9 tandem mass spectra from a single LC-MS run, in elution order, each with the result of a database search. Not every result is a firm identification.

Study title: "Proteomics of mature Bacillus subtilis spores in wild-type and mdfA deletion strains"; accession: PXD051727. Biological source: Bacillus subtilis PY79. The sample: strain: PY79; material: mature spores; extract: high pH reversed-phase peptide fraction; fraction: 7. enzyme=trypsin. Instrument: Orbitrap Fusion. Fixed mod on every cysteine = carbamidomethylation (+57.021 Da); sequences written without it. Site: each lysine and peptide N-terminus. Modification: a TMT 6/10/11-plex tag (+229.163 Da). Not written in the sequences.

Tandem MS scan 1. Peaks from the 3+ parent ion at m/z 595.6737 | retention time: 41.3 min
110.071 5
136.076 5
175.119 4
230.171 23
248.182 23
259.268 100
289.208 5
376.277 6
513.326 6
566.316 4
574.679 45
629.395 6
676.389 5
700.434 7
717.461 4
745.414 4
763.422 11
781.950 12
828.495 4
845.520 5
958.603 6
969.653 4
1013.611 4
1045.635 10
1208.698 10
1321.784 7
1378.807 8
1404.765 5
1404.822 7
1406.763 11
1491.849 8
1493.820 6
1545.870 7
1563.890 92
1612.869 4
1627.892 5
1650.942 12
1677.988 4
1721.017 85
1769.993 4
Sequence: SM[Oxidation]LYSLQAGGKR - 90%
Source protein: Farnesyl diphosphate synthase (ispA, P54383)
Location: 36-47
What each peak is:
| m/z | ion |
|---|---|
| 136.076 | Imm-Y |
| 175.119 | y1 |
| 230.171 | cleaved tag |
| 289.208 | a1 |
| 513.326 | b3-CH4SO |
| 629.395 | y4-NH3 |
| 676.389 | b4-CH4SO |
| 700.434 | y5-NH3 |
| 717.461 | y5 |
| 763.422 | b5-CH4SO |
| 828.495 | y6-NH3 |
| 845.520 | y6 |
| 958.603 | y7 |
| 1045.635 | y8 |
| 1208.698 | y9 |
| 1321.784 | y10 |
| 1404.822 | y11-CH4SO |

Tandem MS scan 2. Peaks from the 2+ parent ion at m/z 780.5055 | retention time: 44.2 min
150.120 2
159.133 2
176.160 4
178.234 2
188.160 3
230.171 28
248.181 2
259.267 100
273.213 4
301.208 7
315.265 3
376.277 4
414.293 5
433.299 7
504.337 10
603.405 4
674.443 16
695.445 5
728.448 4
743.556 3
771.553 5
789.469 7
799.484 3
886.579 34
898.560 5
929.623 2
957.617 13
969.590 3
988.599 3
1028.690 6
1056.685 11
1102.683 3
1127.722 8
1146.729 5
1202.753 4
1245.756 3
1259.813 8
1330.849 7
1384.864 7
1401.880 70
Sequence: ALKDAVAGK - 99%
Source protein: DNA-binding protein HU 1 (hbs, P08821)
Location: 84-92
What each peak is:
| m/z | ion |
|---|---|
| 230.171 | cleaved tag |
| 273.213 | a1 |
| 301.208 | b1 |
| 376.277 | y1 |
| 414.293 | b2 |
| 433.299 | y2 |
| 504.337 | y3 |
| 603.405 | y4 |
| 674.443 | y5 |
| 743.556 | a3 |
| 771.553 | b3 |
| 789.469 | y6 |
| 886.579 | b4 |
| 929.623 | a5 |
| 957.617 | b5 |
| 1028.690 | a6 |
| 1056.685 | b6 |
| 1127.722 | b7 |
| 1146.729 | y7 |
| 1259.813 | y8 |

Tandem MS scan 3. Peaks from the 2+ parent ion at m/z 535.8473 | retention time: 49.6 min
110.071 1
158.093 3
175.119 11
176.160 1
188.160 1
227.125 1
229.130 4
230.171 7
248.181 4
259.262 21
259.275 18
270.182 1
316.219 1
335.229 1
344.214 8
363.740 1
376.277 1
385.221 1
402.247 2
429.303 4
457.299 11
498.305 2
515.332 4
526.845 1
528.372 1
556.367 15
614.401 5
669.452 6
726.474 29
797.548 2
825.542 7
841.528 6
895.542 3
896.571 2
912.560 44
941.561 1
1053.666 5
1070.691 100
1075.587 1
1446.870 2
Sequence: NIVLGVAR - 99%
Source protein: Fe(3+)-citrate-binding protein YfmC (yfmC, O34348)
Location: 198-205
What each peak is:
| m/z | ion |
|---|---|
| 158.093 | y1-NH3 |
| 175.119 | y1 |
| 229.130 | y2-NH3 |
| 230.171 | cleaved tag |
| 270.182 | internal VLG |
| 316.219 | a1 |
| 344.214 | b1 |
| 385.221 | y4-NH3 |
| 402.247 | y4 |
| 429.303 | a2 |
| 457.299 | b2 |
| 498.305 | y5-NH3 |
| 515.332 | y5 |
| 526.845 | prec-H2O(2+) |
| 528.372 | a3 |
| 556.367 | b3 |
| 614.401 | y6 |
| 669.452 | b4 |
| 726.474 | b5 |
| 797.548 | a6 |
| 825.542 | b6 |
| 896.571 | b7 |
| 1070.691 | prec |

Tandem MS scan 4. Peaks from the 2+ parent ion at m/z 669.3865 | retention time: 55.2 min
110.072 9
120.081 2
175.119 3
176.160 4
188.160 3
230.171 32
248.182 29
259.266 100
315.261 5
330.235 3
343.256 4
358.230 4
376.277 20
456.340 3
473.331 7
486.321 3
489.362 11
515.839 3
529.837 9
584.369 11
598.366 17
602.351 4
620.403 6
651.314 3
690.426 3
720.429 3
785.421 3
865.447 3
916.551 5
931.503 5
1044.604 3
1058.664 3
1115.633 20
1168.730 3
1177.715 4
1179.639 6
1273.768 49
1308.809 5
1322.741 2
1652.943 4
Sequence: CFNLTPK - 60%; alternatively QM[Oxidation]LCAIK - 20%
The evidence is split between these peptides.
What each peak is, assuming the first:
| m/z | ion |
|---|---|
| 120.081 | Imm-F |
| 230.171 | cleaved tag |
| 376.277 | y1 |
| 473.331 | y2 |
| 651.314 | b3 |
| 865.447 | b5 |

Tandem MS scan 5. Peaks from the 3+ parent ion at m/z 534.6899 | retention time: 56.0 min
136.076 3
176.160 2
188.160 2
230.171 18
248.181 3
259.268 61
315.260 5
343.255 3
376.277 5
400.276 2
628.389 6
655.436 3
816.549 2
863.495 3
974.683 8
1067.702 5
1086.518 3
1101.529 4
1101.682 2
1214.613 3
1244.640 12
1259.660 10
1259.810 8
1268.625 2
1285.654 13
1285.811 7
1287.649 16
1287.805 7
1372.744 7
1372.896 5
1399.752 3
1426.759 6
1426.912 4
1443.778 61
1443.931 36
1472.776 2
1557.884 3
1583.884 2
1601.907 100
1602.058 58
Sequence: IGLDQIKK - 90%
Source protein: Poly(glycerol-phosphate) alpha-glucosyltransferase (tagE, P13484)
Location: 105-112
What each peak is:
| m/z | ion |
|---|---|
| 230.171 | cleaved tag |
| 315.260 | a1 |
| 343.255 | b1 |
| 376.277 | y1 |
| 400.276 | b2 |
| 628.389 | b4 |
| 974.683 | y4 |
| 1259.810 | y7 |
| 1602.058 | prec |

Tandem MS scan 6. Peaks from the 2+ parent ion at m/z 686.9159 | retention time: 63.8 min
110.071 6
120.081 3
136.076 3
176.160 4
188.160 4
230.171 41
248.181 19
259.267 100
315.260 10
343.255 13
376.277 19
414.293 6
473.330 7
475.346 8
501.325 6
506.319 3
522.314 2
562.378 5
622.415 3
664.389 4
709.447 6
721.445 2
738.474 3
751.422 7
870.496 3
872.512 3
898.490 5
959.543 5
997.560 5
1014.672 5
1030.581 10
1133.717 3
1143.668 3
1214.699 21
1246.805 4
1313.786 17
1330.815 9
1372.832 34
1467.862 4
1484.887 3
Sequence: IASYSFVK - 99%
Source protein: UPF0298 protein YlbG (ylbG, O34658)
Location: 53-60
What each peak is:
| m/z | ion |
|---|---|
| 120.081 | Imm-F |
| 136.076 | Imm-Y |
| 230.171 | cleaved tag |
| 315.260 | a1 |
| 343.255 | b1 |
| 376.277 | y1 |
| 414.293 | b2 |
| 473.330 | a3 |
| 475.346 | y2 |
| 501.325 | b3 |
| 622.415 | y3 |
| 664.389 | b4 |
| 709.447 | y4 |
| 751.422 | b5 |
| 870.496 | a6 |
| 872.512 | y5 |
| 898.490 | b6 |
| 959.543 | y6 |
| 997.560 | b7 |
| 1030.581 | y7 |
| 1372.832 | prec |

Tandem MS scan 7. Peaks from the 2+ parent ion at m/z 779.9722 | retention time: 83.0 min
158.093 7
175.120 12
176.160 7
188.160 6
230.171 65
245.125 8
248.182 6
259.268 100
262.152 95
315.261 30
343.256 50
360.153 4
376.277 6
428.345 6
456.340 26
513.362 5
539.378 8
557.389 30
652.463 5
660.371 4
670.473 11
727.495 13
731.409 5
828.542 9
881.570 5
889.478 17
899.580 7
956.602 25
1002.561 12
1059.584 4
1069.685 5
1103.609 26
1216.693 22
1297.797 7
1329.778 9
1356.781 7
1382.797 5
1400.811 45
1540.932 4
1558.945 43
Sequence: LITIGTAGILDSR - 99%
Source protein: Uncharacterized protein YheG (yheG, O07548)
Location: 98-110
What each peak is:
| m/z | ion |
|---|---|
| 158.093 | y1-NH3 |
| 175.120 | y1 |
| 230.171 | cleaved tag |
| 245.125 | y2-NH3 |
| 262.152 | y2 |
| 315.261 | a1 |
| 343.256 | b1 |
| 360.153 | y3-NH3 |
| 428.345 | a2 |
| 456.340 | b2 |
| 539.378 | b3-H2O |
| 557.389 | b3 |
| 652.463 | b4-H2O |
| 660.371 | y6 |
| 670.473 | b4 |
| 727.495 | b5 |
| 731.409 | y7 |
| 828.542 | b6 |
| 881.570 | b7-H2O |
| 889.478 | y9 |
| 899.580 | b7 |
| 956.602 | b8 |
| 1002.561 | y10 |
| 1069.685 | b9 |
| 1103.609 | y11 |
| 1216.693 | y12 |
| 1297.797 | b11 |
| 1558.945 | prec |

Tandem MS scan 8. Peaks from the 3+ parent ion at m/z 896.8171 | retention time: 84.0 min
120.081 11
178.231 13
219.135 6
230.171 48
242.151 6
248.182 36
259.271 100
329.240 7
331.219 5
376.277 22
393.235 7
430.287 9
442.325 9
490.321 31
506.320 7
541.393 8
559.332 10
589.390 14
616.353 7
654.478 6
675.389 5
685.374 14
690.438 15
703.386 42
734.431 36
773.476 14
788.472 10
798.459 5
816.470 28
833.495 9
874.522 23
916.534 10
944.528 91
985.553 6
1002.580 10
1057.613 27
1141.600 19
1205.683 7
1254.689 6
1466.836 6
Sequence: TVEGSLQIFTGM[Oxidation]IQTM[Oxidation]TVNK - 99%
Source protein: Argininosuccinate lyase (argH, O34858)
Location: 334-353
What each peak is:
| m/z | ion |
|---|---|
| 120.081 | Imm-F |
| 230.171 | cleaved tag |
| 242.151 | internal LQ |
| 331.219 | b1 |
| 376.277 | y1 |
| 430.287 | b2 |
| 490.321 | y2 |
| 559.332 | b3 |
| 589.390 | y3 |
| 616.353 | b4 |
| 675.389 | a5 |
| 685.374 | b5-H2O |
| 690.438 | y4 |
| 703.386 | b5 |
| 773.476 | y5-CH4SO |
| 788.472 | a6 |
| 798.459 | b6-H2O |
| 816.470 | b6 |
| 874.522 | y6-CH4SO |
| 916.534 | a7 |
| 944.528 | b7 |
| 1002.580 | y7-CH4SO |
| 1057.613 | b8 |

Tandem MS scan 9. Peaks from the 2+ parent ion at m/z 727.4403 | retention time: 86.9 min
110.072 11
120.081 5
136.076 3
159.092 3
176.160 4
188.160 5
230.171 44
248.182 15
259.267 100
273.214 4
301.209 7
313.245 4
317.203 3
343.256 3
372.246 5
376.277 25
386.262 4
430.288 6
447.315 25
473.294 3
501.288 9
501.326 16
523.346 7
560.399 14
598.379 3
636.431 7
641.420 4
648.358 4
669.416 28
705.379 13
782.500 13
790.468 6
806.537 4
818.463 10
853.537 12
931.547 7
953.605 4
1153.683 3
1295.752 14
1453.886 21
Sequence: AAEFGILFK - 90%
Source protein: Copper-exporting P-type ATPase (copA, O32220)
Location: 474-482
What each peak is:
| m/z | ion |
|---|---|
| 120.081 | Imm-F |
| 230.171 | cleaved tag |
| 273.214 | a1 |
| 301.209 | b1 |
| 372.246 | b2 |
| 376.277 | y1 |
| 473.294 | a3 |
| 501.288 | b3 |
| 523.346 | y2 |
| 636.431 | y3 |
| 648.358 | b4 |
| 705.379 | b5 |
| 790.468 | a6 |
| 806.537 | y5 |
| 818.463 | b6 |
| 931.547 | b7 |
| 953.605 | y6 |
| 1153.683 | y8 |
| 1453.886 | prec |